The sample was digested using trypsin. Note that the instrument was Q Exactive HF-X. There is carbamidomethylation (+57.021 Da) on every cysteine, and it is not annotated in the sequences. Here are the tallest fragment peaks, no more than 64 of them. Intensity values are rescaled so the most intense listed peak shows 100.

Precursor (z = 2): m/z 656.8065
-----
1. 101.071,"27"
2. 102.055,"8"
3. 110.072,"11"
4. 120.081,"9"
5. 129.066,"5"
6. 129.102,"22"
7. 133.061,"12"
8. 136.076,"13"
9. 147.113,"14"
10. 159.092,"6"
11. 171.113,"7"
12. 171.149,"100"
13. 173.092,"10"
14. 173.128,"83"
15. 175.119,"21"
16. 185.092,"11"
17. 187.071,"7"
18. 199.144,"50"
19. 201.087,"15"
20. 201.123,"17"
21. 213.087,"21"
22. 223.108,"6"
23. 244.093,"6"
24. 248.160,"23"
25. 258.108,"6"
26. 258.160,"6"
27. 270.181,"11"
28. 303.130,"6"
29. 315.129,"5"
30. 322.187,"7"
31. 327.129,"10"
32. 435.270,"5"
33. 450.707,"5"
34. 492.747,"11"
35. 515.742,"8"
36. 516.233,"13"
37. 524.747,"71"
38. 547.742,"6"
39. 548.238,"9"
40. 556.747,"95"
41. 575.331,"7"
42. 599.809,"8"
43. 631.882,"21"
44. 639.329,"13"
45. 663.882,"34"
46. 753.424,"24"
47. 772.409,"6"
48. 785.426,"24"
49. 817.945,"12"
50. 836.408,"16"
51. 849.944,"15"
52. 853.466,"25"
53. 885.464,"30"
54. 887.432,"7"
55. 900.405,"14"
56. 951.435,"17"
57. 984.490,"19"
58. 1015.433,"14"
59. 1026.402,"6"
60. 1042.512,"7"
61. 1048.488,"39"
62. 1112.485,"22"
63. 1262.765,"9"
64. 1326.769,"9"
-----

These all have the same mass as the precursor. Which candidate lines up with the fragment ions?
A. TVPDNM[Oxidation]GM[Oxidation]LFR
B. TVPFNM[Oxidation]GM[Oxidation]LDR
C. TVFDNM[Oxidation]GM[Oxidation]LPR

A, TVPDNM[Oxidation]GM[Oxidation]LFR. In terms of matched b and y ions, the counts are 10 for A, 5 for B and 4 for C.

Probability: 99%
Peak assignments: [(556.747, "y9++"), (173.128, "a2"), (524.747, "y9-CH4SO++"), (1048.488, "y9-CH4SO"), (1112.485, "y9"), (175.119, "y1"), (951.435, "y8-CH4SO"), (201.123, "b2"), (836.408, "y7-CH4SO"), (1015.433, "y8"), (900.405, "y7"), (639.329, "y5"), (270.181, "a3"), (327.129, "int PDN"), (548.238, "y9-NH3++"), (120.081, "F immonium"), (322.187, "y2"), (575.331, "y5-CH4SO"), (547.742, "y9-H2O++"), (435.270, "y3"), (450.707, "y7++")]